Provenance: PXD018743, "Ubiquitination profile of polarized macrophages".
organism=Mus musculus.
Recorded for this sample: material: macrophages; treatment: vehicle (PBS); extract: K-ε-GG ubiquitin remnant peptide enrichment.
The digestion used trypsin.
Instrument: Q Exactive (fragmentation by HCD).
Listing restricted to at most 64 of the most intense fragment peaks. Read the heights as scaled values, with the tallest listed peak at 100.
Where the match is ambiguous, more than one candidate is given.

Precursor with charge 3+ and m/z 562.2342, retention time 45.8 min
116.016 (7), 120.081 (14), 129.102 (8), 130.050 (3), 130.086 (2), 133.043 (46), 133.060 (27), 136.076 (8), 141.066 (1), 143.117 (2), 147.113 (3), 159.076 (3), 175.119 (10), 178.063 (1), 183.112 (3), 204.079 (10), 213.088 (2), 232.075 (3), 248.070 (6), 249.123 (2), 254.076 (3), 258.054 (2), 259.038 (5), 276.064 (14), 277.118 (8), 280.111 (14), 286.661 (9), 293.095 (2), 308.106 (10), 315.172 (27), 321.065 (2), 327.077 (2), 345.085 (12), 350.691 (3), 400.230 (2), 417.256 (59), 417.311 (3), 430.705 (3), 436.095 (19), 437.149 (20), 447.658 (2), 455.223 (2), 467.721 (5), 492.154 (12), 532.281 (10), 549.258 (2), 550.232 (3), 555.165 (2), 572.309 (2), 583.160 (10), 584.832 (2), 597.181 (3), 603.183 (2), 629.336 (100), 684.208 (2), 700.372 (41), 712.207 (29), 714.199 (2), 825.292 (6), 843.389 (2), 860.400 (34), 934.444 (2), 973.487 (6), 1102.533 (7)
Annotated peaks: {"175.119": "y1", "417.256": "y2", "532.281": "y3", "629.336": "y4", "315.172": "y4++", "700.372": "y5", "350.691": "y5++", "860.400": "y6", "430.705": "y6++", "973.487": "y7", "1102.533": "y8", "276.064": "b2", "436.095": "b3", "583.160": "b4", "712.207": "b5", "825.292": "b6", "400.230": "y2-NH3", "258.054": "b2-H2O", "248.070": "a2", "555.165": "a4", "684.208": "a5", "204.079": "internal-C(cam)A-CO", "213.088": "internal-PD", "232.075": "internal-C(cam)A", "249.123": "internal-FE-CO", "277.118": "internal-FE", "280.111": "internal-C(cam)F-CO", "308.106": "internal-C(cam)F", "437.149": "internal-C(cam)FE", "455.223": "internal-PDK(gg)", "550.232": "internal-C(cam)FEI", "597.181": "internal-C(cam)C(cam)FE", "120.081": "immonium F", "133.043": "immonium C(cam)"}
Shortlist:
  DC(cam)C(cam)FEIC(cam)APDK(gg)R	0.99
Modified residues: carbamidomethylation on C2, carbamidomethylation on C3, carbamidomethylation on C7 and a diglycine remnant of ubiquitin on K11; Molecular formula: C67H105N21O24S3; Calculated mass: 1683.6803 Da; Precursor error: +0.3 ppm; Intensity explained: 79%; Taxon: Mus musculus; Neutral mass: 1683.681 Da